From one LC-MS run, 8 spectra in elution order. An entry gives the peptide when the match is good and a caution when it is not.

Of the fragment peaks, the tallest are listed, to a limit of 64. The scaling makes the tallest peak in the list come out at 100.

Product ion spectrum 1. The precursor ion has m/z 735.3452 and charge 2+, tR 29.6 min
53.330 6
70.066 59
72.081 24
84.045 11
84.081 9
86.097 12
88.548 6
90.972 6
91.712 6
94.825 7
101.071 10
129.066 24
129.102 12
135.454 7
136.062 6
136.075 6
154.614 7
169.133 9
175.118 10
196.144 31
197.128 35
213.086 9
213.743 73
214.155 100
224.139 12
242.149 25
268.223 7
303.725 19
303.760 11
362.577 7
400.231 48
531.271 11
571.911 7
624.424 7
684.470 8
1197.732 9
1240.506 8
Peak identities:
175.12  y1 +R
400.23  y3 +PQ
531.27  y4 +M
242.15  b2 +QI
224.14  b2-H2O
101.07  a1
214.16  a2
213.09  PD internal
70.07  immonium P
84.05  immonium E-H2O
86.10  immonium L/I
Putative peptide: QIPDNNQEMPQR (likely)
Observed mass: 1468.676 Da

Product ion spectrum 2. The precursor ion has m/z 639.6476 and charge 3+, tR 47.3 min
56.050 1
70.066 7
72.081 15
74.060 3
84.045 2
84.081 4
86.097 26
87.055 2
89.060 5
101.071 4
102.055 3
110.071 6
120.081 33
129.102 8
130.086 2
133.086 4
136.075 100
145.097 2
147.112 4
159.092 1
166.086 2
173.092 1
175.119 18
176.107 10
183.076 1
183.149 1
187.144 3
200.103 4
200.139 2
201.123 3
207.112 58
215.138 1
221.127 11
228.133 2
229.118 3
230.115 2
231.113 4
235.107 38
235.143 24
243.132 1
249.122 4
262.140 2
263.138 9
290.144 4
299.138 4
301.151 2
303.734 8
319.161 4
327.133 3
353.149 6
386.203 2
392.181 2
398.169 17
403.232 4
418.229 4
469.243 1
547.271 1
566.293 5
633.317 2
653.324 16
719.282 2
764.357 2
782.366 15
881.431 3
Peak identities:
147.11  y1 +K
74.06  y1 2+
262.14  y2 +D
319.16  y3 +G
418.23  y4 +V
547.27  y5 +E
249.12  b2 +FT
129.10  y1-H2O
130.09  y1-NH3
301.15  y3-H2O
231.11  b2-H2O
221.13  a2
72.08  immonium V
84.05  immonium E-H2O
84.08  immonium K-NH3
86.10  immonium L/I
101.07  immonium Q
102.06  immonium E
110.07  immonium H
120.08  immonium F
Putative peptide: FTAQVEHSLDEIEVGDK (very likely)
Theoretical neutral mass: 1915.9163 Da; Mass error: +2.4 ppm; Protein match: DNA topoisomerase 1 (topA, A0ABM9MSQ1); Observed mass: 1915.921 Da
Probably co-isolated: AYYVESYLDR, charge 2, m/z 639.80; its peaks: y1 175.12, b2 235.11, y2 290.14, b3 398.17, y3 403.23, y4 566.29, y5 653.32, y6 782.37, y7 881.43

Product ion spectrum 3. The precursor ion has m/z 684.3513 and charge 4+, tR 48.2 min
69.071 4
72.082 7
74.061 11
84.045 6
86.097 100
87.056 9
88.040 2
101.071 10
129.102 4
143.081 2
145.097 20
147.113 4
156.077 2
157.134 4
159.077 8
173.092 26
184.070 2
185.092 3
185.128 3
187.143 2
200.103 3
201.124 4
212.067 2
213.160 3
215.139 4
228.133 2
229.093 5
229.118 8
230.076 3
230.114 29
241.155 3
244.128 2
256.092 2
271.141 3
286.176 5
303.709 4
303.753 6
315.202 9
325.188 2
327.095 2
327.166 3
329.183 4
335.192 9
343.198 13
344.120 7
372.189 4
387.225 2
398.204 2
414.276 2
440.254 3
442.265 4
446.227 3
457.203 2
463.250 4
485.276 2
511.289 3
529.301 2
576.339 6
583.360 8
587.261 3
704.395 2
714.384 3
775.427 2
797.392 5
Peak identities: no ion series assigned
Putative peptide: no peptide assigned
Observed mass: 2733.376 Da

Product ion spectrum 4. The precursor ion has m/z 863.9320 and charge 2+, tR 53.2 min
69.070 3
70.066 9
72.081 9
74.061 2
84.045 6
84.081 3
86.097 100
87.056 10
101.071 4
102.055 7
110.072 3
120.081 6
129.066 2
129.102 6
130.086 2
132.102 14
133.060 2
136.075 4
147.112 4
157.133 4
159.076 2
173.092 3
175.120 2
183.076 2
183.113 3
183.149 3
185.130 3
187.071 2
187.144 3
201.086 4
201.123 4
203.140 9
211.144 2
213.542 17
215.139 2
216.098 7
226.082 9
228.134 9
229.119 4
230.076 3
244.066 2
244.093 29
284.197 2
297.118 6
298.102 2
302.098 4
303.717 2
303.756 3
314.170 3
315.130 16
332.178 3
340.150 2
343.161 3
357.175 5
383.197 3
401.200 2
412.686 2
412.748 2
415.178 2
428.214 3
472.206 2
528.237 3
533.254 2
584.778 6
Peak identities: no ion series assigned
Putative peptide: unassigned
Observed mass: 1725.849 Da

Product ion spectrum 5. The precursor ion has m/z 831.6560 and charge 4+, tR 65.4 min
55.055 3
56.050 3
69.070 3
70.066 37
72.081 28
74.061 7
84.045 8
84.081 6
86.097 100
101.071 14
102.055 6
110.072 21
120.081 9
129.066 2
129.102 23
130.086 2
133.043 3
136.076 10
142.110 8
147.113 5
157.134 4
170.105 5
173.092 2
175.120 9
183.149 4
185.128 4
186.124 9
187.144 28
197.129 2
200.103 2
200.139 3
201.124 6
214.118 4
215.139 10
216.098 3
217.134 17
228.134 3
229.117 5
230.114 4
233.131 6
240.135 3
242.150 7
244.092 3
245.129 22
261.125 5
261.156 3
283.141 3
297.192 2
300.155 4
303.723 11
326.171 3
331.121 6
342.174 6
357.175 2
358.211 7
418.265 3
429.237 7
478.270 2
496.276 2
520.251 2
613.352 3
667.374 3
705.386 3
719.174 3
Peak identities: no ion series assigned
Putative peptide: not identified
Observed mass: 3322.595 Da

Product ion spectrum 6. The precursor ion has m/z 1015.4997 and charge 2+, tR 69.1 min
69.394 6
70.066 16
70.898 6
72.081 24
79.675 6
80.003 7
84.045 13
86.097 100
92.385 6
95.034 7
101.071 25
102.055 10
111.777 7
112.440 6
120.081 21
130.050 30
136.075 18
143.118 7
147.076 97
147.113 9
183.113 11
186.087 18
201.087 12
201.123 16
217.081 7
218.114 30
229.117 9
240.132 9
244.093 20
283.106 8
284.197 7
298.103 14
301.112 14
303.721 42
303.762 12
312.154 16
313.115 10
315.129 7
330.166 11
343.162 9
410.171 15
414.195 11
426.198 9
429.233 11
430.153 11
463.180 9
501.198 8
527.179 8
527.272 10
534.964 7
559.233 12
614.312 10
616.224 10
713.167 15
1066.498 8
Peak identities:
147.08  y1 +Q
218.11  y2 +A
201.12  b2 +IS
330.17  b3 +E
429.23  b4 +V
130.05  y1-NH3
201.09  y2-NH3
315.13  y3-H2O
183.11  b2-H2O
312.15  b3-H2O
186.09  GQ internal
217.08  SE internal
229.12  EV internal
244.09  NE internal
284.20  IAV internal
301.11  DGQ internal
343.16  EVN internal
72.08  immonium V
84.05  immonium E-H2O
86.10  immonium L/I
101.07  immonium Q
102.06  immonium E
Putative peptide: ISEVNESIAVLLDGQEDAQ (likely)
Observed mass: 2028.985 Da

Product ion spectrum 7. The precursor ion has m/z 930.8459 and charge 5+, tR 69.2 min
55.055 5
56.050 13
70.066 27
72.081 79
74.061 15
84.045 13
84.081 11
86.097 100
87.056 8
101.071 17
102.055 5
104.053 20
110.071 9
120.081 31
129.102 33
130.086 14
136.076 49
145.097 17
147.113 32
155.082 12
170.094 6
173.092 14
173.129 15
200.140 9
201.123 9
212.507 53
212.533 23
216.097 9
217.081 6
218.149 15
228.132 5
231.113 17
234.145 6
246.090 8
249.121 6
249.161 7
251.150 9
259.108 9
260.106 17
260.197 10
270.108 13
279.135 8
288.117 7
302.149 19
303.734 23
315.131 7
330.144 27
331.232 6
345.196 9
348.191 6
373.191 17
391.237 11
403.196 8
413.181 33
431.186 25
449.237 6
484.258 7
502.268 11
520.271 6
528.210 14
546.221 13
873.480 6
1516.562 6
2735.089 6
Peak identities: no ion series assigned
Putative peptide: no confident match
Observed mass: 4649.193 Da

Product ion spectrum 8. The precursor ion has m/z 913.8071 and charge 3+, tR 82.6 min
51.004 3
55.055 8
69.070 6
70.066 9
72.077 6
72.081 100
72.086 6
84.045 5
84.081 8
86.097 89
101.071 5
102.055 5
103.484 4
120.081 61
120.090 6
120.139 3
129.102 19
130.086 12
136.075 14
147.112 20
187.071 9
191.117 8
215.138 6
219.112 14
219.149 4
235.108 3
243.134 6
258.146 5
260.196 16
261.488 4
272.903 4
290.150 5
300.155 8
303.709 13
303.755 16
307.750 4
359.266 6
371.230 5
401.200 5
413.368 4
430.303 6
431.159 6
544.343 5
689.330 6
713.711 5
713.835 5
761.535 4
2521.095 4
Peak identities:
147.11  y1 +K
260.20  y2 +I
359.27  y3 +V
430.30  y4 +A
544.34  y5 +N
689.33  b6
129.10  y1-H2O
130.09  y1-NH3
431.16  b4-NH3
101.07  a1
187.07  EG internal
191.12  FA-CO internal
215.14  TI internal
219.11  FA internal
235.11  AY internal
243.13  IE internal
290.15  FAA internal
300.16  IEG internal
401.20  TIEG internal
72.08  immonium V
84.05  immonium E-H2O
84.08  immonium K-NH3
86.10  immonium L/I
102.06  immonium E
120.08  immonium F
136.08  immonium Y
Putative peptide: QFGDQIQATIEGVFAAYDIQNAVIK (very likely)
Theoretical neutral mass: 2738.3915 Da; Mass error: +2.9 ppm; Protein match: Citrate lyase acyl carrier protein (citD, A0ABM9MMV5); Observed mass: 2738.399 Da

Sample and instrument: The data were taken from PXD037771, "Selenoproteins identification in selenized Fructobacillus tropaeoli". Sample source (organism): Fructobacillus tropaeoli. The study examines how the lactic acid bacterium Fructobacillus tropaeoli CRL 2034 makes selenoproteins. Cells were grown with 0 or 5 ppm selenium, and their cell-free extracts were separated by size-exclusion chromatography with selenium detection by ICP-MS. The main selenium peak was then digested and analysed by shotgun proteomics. Experimental condition: strain: CRL 2034; material: cell-free extract; medium: MRSf; time: 24 h growth; extract: size-exclusion chromatography selenium peak fraction, trypsin digest. The protease here was trypsin. Instrument: Q Exactive HF (fragmentation by HCD).